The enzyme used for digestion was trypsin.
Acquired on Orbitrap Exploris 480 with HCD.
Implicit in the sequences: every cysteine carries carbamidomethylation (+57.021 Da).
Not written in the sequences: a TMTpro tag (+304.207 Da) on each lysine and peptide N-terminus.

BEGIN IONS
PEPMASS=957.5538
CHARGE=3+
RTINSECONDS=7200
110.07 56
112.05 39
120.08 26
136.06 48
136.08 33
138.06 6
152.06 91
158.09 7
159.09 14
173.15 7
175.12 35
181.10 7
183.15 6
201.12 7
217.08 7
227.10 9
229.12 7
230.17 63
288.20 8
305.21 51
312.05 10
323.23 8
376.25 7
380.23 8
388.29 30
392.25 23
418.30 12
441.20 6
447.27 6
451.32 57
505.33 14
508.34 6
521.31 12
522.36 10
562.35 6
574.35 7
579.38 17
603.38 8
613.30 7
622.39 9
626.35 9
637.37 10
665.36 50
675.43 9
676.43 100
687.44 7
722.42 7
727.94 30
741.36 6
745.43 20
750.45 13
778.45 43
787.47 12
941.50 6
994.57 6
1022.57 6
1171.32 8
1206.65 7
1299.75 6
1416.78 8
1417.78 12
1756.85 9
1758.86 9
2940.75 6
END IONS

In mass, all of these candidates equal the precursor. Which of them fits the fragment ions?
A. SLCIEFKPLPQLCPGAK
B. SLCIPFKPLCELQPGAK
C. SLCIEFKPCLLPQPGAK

Final answer: B, SLCIPFKPLCELQPGAK.

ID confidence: 99%
What each peak is: immonium F at 120.08; whole tag at 305.21; b1 at 392.25; y1 at 451.32; b2 at 505.33; y2 at 522.36; y3-NH3 at 562.35; y3 at 579.38; int(PLCEL) at 613.30; a3 at 637.37; b3 at 665.36; y4 at 676.43; b7 2+ at 727.94; int(PLCELQ) at 741.36; a4 at 750.45; b4 at 778.45; y5-NH3 at 787.47; a6 at 994.57; b6 at 1022.57; y8 at 1206.65; y10 at 1416.78; y10 13C at 1417.78